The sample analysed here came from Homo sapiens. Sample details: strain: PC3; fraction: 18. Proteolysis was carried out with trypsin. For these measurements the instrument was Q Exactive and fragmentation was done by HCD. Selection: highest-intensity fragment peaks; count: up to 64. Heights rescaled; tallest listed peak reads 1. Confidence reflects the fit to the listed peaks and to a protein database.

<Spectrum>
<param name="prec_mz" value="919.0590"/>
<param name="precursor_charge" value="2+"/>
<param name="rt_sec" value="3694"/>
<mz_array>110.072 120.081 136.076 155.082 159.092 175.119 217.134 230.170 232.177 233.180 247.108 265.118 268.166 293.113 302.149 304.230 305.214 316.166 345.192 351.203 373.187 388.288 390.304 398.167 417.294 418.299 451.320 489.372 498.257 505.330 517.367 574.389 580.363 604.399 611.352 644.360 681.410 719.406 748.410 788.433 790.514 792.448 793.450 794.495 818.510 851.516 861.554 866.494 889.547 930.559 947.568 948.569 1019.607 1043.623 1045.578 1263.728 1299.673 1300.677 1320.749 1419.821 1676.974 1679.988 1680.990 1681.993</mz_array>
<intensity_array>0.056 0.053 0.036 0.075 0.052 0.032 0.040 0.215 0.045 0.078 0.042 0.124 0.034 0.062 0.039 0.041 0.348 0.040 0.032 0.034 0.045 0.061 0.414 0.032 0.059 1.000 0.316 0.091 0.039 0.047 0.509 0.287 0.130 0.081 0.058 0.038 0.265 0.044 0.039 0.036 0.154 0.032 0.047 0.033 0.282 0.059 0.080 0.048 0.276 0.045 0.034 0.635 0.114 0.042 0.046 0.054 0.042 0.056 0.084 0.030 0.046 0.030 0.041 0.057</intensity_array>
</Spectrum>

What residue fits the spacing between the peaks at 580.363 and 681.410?
Spacing 101.047 -> threonine (T), residue mass 101.048.

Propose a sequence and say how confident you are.
1) [TMTpro]-LVGPFAPGITEK[TMTpro] (confidence 99%)

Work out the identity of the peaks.
120.08 -> imm(F), 155.08 -> int. GP, 268.17 -> int. PGI, 302.15 -> int. GPF, 305.21 -> whole tag, 316.17 -> int. PFA, 373.19 -> int. GPFA, 390.30 -> a1, 418.30 -> b1, 451.32 -> y1, 489.37 -> a2, 498.26 -> int. PGITE, 517.37 -> b2, 574.39 -> b3, 580.36 -> y2, 681.41 -> y3, 790.51 -> a5, 794.50 -> y4, 818.51 -> b5, 851.52 -> y5, 861.55 -> a6, 889.55 -> b6, 930.56 -> y6-H2O, 948.57 -> y6, 1019.61 -> y7, 1043.62 -> b8, 1263.73 -> y9, 1320.75 -> y10, 1419.82 -> y11

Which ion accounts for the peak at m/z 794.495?
m/z 794.495 corresponds to y4, i.e. the last 4 residues (ITEK), charge 1+.